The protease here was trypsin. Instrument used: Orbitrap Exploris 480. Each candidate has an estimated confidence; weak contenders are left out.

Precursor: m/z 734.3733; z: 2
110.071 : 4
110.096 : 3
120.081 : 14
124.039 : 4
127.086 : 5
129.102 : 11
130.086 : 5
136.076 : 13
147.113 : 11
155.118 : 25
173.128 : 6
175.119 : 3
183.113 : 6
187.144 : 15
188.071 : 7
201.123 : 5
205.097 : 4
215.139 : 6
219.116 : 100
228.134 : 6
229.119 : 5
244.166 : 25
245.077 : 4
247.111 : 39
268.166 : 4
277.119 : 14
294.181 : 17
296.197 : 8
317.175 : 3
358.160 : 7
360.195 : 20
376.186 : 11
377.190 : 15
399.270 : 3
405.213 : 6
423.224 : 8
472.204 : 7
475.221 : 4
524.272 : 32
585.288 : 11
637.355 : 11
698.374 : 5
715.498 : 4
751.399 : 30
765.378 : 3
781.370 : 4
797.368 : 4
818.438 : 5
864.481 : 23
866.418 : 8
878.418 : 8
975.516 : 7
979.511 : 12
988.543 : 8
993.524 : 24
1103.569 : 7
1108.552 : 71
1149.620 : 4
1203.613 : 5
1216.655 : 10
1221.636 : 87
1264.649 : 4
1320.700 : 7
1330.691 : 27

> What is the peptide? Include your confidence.
M[Oxidation]VLDEINITEFK
P(correct): 99%

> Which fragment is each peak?
120.081 → F immonium
129.102 → y1-H2O
130.086 → y1-NH3
147.113 → y1
183.113 → b2-CH4SO
187.144 → internal IT-CO
201.123 → internal LD-CO
215.139 → internal IT
219.116 → a2
228.134 → internal IN
229.119 → internal LD
245.077 → internal DE
247.111 → b2
277.119 → internal EF
294.181 → y2
296.197 → b3-CH4SO
358.160 → internal LDE
360.195 → b3
405.213 → y3-H2O
423.224 → y3
472.204 → internal DEIN
475.221 → b4
524.272 → y4
637.355 → y5
751.399 → y6
864.481 → y7
975.516 → y8-H2O
993.524 → y8
1108.552 → y9
1221.636 → y10
1320.700 → y11